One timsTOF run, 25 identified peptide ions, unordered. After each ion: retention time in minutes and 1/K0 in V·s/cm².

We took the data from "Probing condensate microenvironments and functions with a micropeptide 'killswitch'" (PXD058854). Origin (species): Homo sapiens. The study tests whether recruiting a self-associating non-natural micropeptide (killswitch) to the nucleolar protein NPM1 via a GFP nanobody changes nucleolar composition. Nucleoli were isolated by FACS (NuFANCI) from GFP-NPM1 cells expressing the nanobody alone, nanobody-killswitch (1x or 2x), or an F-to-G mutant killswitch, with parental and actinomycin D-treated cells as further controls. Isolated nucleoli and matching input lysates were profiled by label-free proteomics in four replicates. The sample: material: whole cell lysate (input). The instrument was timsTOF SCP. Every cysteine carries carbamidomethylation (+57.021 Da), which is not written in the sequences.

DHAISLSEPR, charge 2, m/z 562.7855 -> 1/K0 0.919, RT 20.0 min
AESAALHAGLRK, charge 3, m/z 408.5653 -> 1/K0 0.720, RT 13.2 min
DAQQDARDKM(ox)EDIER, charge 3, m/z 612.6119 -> 1/K0 0.851, RT 21.1 min
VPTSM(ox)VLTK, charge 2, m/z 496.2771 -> 1/K0 0.812, RT 26.0 min
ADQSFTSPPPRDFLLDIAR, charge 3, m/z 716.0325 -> 1/K0 0.880, RT 47.5 min
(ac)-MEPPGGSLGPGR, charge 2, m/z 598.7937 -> 1/K0 0.903, RT 31.0 min
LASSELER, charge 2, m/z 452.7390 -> 1/K0 0.813, RT 15.6 min
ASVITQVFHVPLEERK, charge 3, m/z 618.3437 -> 1/K0 0.889, RT 41.3 min
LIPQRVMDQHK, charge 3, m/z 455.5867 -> 1/K0 0.748, RT 17.4 min
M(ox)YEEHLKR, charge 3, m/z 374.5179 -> 1/K0 0.690, RT 11.2 min
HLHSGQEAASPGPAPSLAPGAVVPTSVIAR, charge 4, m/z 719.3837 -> 1/K0 1.043, RT 38.9 min
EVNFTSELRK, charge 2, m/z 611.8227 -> 1/K0 0.903, RT 25.6 min
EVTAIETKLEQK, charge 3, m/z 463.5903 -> 1/K0 0.794, RT 23.9 min
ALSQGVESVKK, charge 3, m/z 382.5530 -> 1/K0 0.699, RT 13.7 min
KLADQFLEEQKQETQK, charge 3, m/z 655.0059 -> 1/K0 0.901, RT 23.9 min
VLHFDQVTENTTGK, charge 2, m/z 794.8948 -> 1/K0 1.033, RT 26.1 min
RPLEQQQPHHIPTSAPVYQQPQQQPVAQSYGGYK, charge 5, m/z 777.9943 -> 1/K0 1.014, RT 26.7 min
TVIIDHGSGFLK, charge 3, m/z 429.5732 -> 1/K0 0.791, RT 30.8 min
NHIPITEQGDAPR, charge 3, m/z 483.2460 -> 1/K0 0.807, RT 17.7 min
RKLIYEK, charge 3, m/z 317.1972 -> 1/K0 0.659, RT 12.0 min
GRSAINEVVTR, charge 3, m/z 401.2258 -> 1/K0 0.725, RT 17.7 min
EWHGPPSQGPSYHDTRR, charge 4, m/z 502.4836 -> 1/K0 0.795, RT 14.9 min
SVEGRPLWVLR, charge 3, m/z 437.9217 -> 1/K0 0.778, RT 36.8 min
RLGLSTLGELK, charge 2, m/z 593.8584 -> 1/K0 0.975, RT 34.3 min
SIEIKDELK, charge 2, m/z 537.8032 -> 1/K0 0.885, RT 24.1 min